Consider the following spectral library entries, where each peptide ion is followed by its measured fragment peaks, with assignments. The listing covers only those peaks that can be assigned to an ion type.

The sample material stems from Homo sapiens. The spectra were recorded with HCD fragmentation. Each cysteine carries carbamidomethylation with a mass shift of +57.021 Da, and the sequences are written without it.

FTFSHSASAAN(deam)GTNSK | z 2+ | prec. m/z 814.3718
120.082 | 31.3 (imm F);
129.103 | 14.7 (y1-18);
147.113 | 13.0 (y1);
221.129 | 17.3 (a2);
225.099 | 30.8 (int. SH);
234.145 | 31.8 (y2);
249.123 | 27.6 (b2);
378.182 | 10.0 (b3-18);
506.258 | 86.9 (y5);
573.262 | 51.8 (y12^2+);
592.288 | 13.6 (a5);
602.274 | 16.1 (b5-18);
607.775 | 10.8 (y13-18^2+);
608.280 | 12.0 (y13-18^2+ M+1);
616.781 | 27.3 (y13^2+);
620.288 | 16.1 (b5);
621.279 | 60.3 (y6);
690.312 | 16.5 (y14^2+);
692.323 | 36.2 (y7);
707.315 | 12.1 (b6);
731.822 | 10.6 (y15-18^2+);
740.831 | 19.5 (y15^2+);
760.346 | 10.5 (b7-18);
763.353 | 10.0 (y8);
778.352 | 14.8 (b7);
805.360 | 53.7 (parent-18^2+);
850.400 | 37.8 (y9);
921.425 | 39.0 (y10);
989.461 | 11.5 (b10-18);
1007.465 | 29.9 (b10);
1008.459 | 100.0 (y11);
1122.491 | 14.6 (b11);
1145.519 | 29.6 (y12);
1232.539 | 30.2 (y13)
P(correct): 0.99

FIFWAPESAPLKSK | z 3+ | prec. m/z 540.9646
102.055 | 6.1 (imm E);
120.081 | 100.0 (imm F);
129.102 | 46.2 (y1-18);
130.086 | 7.5 (y1-17);
147.112 | 11.8 (y1);
159.091 | 15.8 (imm W);
233.164 | 47.0 (a2);
234.144 | 4.9 (y2);
261.159 | 11.8 (b2);
282.180 | 3.3 (int. APL);
339.238 | 8.8 (int. PLK);
362.238 | 5.1 (y3);
405.188 | 3.8 (int. FWA);
478.773 | 10.1 (y9^2+);
572.374 | 16.7 (y5);
730.444 | 9.6 (y7);
859.482 | 5.0 (y8);
956.538 | 16.7 (y9);
1027.578 | 6.5 (y10)
P(correct): 0.99

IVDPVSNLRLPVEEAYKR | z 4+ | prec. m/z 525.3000
102.055 | 22.5 (imm E);
136.076 | 59.7 (imm Y);
175.119 | 55.6 (y1);
185.165 | 64.0 (a2);
213.159 | 20.5 (b2);
537.318 | 7.8 (y4);
666.358 | 9.2 (y5);
744.417 | 11.8 (y12^2+);
779.424 | 8.5 (y13-17^2+);
787.935 | 100.0 (y13^2+);
795.399 | 11.4 (y6);
837.471 | 31.1 (y14^2+);
885.990 | 10.8 (y15^2+);
991.519 | 10.6 (y8)
P(correct): 0.90

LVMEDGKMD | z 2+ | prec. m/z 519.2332
185.164 | 100.0 (a2);
213.159 | 32.0 (b2);
265.084 | 3.7 (y2);
301.149 | 11.4 (int. DGK);
317.162 | 2.7 (int. GKM);
376.115 | 7.4 (int. MED);
393.178 | 5.8 (y3);
430.191 | 2.7 (int. EDGK);
432.190 | 9.1 (y4-18);
433.136 | 5.8 (int. MEDG);
450.200 | 13.1 (y4);
565.226 | 16.7 (y5);
676.256 | 12.7 (y6-18);
694.268 | 10.9 (y6);
807.294 | 1.9 (y7-18);
825.308 | 23.2 (y7);
924.371 | 2.4 (y8)
P(correct): 0.99

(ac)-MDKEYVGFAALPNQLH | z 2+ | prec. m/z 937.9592
110.072 | 29.2 (imm H);
120.081 | 20.5 (imm F);
136.076 | 47.0 (imm Y);
156.077 | 31.2 (y1);
212.103 | 12.3 (int. PN);
244.130 | 19.4 (int. DK);
251.151 | 6.7 (y2-18);
269.161 | 7.3 (y2);
340.163 | 24.3 (int. PNQ);
392.184 | 5.2 (int. EYV);
417.181 | 7.1 (b3);
453.246 | 29.2 (int. LPNQ);
511.262 | 5.4 (y4);
528.215 | 20.8 (b4-18);
546.223 | 34.1 (b4);
608.317 | 100.0 (y5);
709.286 | 24.1 (b5);
721.399 | 23.0 (y6);
780.356 | 6.1 (a6);
792.436 | 17.2 (y7);
808.355 | 17.9 (b6);
863.479 | 20.8 (y8);
1010.545 | 13.3 (y9);
1067.564 | 61.7 (y10);
1083.478 | 6.9 (b9);
1166.630 | 17.5 (y11);
1267.602 | 14.6 (b11);
1329.689 | 15.0 (y12);
1330.701 | 17.3 (y12 M+1);
1458.743 | 6.6 (y13)
P(correct): 0.99